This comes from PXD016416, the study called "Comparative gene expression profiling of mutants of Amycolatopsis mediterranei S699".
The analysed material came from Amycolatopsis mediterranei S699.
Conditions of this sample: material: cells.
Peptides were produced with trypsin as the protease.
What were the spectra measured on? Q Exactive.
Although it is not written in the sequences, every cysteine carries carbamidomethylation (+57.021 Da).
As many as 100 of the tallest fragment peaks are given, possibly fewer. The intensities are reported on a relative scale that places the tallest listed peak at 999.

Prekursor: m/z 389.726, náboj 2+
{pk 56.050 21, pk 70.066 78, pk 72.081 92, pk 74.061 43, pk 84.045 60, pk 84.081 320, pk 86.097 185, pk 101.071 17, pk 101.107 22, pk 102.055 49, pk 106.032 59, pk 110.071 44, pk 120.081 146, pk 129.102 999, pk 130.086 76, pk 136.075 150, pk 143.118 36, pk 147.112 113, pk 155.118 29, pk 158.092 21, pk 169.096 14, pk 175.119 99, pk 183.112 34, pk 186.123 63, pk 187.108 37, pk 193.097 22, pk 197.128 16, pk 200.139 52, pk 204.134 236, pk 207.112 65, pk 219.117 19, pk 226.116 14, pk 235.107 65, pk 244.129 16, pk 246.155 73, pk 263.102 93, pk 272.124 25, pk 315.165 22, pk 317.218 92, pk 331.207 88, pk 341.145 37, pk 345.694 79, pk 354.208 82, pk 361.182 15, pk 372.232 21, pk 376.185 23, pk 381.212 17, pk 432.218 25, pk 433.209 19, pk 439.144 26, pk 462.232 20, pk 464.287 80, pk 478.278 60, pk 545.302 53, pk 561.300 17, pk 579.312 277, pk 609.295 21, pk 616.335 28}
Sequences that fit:
1. AKDFLGK 0.90
Chemical formula: C36H59N9O10
Monoisotopic mass: 777.4385 Da
Bonds covered: 6 of 6
Residues whose order the peaks leave open: none
Assigned peaks:
m/z 147.112: y1 +K
m/z 204.134: y2 +G
m/z 317.218: y3 +L
m/z 464.287: y4 +F
m/z 579.312: y5 +D
m/z 354.208: y6^2 +K
m/z 200.139: b2 +AK
m/z 315.165: b3 +D
m/z 462.232: b4 +F
m/z 129.102: y1-H2O
m/z 130.086: y1-NH3
m/z 186.123: y2-H2O
m/z 187.108: y2-NH3
m/z 561.300: y5-H2O
m/z 345.694: y6-NH3^2
m/z 183.112: b2-NH3
m/z 381.212: precursor-NH3^2
m/z 376.185: DFL internal
m/z 433.209: DFLG internal
m/z 84.081: Imm-K-NH3
m/z 86.097: Imm-L/I
m/z 101.107: Imm-K
m/z 120.081: Imm-F